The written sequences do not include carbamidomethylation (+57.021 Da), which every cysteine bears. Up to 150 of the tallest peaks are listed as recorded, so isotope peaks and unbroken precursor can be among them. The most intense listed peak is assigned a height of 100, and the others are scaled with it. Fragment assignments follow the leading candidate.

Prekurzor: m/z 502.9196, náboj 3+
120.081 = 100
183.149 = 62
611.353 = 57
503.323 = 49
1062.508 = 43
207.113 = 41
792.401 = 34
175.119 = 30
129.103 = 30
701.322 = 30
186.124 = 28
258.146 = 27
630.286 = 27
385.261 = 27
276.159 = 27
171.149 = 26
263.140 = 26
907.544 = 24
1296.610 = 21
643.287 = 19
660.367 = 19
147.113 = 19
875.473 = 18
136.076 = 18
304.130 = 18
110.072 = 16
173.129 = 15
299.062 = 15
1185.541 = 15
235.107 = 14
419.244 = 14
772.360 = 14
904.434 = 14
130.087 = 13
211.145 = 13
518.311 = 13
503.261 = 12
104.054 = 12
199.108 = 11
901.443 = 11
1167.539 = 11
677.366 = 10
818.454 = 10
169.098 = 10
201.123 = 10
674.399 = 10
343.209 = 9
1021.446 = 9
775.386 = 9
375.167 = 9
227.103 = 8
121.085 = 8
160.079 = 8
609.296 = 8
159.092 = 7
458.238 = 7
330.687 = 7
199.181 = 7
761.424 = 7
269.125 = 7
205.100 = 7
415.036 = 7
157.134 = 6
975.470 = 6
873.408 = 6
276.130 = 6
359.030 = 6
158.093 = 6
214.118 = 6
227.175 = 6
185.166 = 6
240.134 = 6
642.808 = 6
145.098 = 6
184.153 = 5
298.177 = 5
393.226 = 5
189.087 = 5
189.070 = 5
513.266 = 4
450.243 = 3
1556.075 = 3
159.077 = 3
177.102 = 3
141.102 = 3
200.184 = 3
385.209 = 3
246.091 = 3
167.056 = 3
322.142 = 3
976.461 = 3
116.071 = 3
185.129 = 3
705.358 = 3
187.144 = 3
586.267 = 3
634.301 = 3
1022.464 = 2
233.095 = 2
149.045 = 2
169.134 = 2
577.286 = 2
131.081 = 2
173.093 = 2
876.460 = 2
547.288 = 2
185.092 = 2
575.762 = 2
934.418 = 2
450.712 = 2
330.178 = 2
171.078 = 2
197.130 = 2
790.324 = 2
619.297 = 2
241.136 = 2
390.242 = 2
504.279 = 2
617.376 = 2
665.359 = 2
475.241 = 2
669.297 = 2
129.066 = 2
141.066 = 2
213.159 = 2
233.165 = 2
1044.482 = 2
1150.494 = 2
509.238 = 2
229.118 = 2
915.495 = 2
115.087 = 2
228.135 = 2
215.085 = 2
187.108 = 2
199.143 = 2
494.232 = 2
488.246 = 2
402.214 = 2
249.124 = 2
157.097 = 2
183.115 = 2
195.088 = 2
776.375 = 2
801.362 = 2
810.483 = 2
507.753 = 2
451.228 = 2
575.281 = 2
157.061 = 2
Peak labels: {"147.113": "y1", "276.159": "y2", "547.288": "y4", "660.367": "y5", "330.687": "y5²⁺", "775.386": "y6", "904.434": "y7", "975.470": "y8", "488.246": "y8²⁺", "1062.508": "y9", "1296.610": "y11", "705.358": "y12²⁺", "211.145": "b2", "298.177": "b3", "129.103": "y1-H2O", "130.087": "y1-NH3", "258.146": "y2-H2O", "1044.482": "y9-H2O", "183.149": "a2", "304.130": "SFS-H2O internal", "322.142": "SFS internal", "120.081": "imm. F", "121.085": "imm. F M+1", "184.153": "a2 M+1"}
Matches:
- PISFSAEDIRDEK 0.99
Modifications: none
Molecular formula: C65H103N17O24
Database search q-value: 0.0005
Protein match: Glucose-6-phosphate 1-dehydrogenase (SMACR_04606, A0A8S8ZYY3)
Precursor neutral mass: 1505.737 Da
Residues the ladder does not order: R10-D11

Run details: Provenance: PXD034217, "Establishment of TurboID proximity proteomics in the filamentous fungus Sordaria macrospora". Organism of origin: Sordaria macrospora. The sample was digested using trypsin. Which instrument? Q Exactive HF. Multiply charged fragments may be listed at their singly charged m/z, since the data were charge-deconvoluted.